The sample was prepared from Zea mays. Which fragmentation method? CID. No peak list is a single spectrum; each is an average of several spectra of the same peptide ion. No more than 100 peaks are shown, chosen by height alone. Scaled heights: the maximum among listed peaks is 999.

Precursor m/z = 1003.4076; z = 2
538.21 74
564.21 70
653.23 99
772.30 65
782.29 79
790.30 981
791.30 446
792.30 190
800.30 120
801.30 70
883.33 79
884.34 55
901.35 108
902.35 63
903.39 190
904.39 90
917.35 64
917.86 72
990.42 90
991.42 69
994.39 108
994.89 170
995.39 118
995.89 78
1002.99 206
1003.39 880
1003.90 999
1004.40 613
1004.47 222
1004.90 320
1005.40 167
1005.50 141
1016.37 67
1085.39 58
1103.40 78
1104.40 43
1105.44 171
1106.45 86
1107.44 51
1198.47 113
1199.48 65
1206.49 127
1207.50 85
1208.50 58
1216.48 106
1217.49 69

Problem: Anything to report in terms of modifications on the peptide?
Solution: Yes; deamidation on N9 and carbamidomethylation on C16.

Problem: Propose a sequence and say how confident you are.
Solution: ATSYDDFTN[Deamidated]SLPENDC[Carbamidomethyl]R
Confidence: high, 99%

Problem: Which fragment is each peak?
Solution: 538.21 (b(5)), 564.21 (y(4)), 653.23 (b(6)), 772.30 (a(7)), 782.29 (b(7)-H2O), 790.30 (y(6)), 791.30 (y(6) M+1), 792.30 (y(6) M+2), 800.30 (b(7)), 801.30 (b(7) M+1), 883.33 (b(8)-H2O), 884.34 (b(8)-H2O M+1), 901.35 (b(8)), 902.35 (b(8) M+1), 903.39 (y(7)), 904.39 (y(7) M+1), 917.35 (y(15)^2), 917.86 (y(15)^2 M+1), 990.42 (y(8)), 991.42 (y(8) M+1), 994.39 (precursor-H2O^2), 994.89 (precursor-H2O^2 M+1), 995.39 (precursor-H2O^2 M+2), 995.89 (precursor-H2O^2 M+3), 1003.39 (precursor^2), 1003.90 (precursor^2 M+1), 1004.40 (precursor^2 M+2), 1004.90 (precursor^2 M+3), 1016.37 (b(9)), 1085.39 (b(10)-H2O), 1103.40 (b(10)), 1104.40 (b(10) M+1), 1105.44 (y(9)), 1106.45 (y(9) M+1), 1107.44 (y(9) M+2), 1198.47 (b(11)-H2O), 1199.48 (b(11)-H2O M+1), 1206.49 (y(10)), 1207.50 (y(10) M+1), 1208.50 (y(10) M+2), 1216.48 (b(11)), 1217.49 (b(11) M+1)

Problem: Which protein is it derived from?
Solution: Actin-depolymerizing factor 3 (ADF3, Q41764), residues 50 to 66.

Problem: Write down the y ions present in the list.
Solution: y4, y6, y7, y8, y9, y10 and y15.

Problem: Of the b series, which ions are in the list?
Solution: b5, b6, b7, b8, b9, b10 and b11.

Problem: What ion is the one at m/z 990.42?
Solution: Ion: y(8). m/z: 990.42. Corresponds to the last 8 residues (SLPENDCR), charge 1+.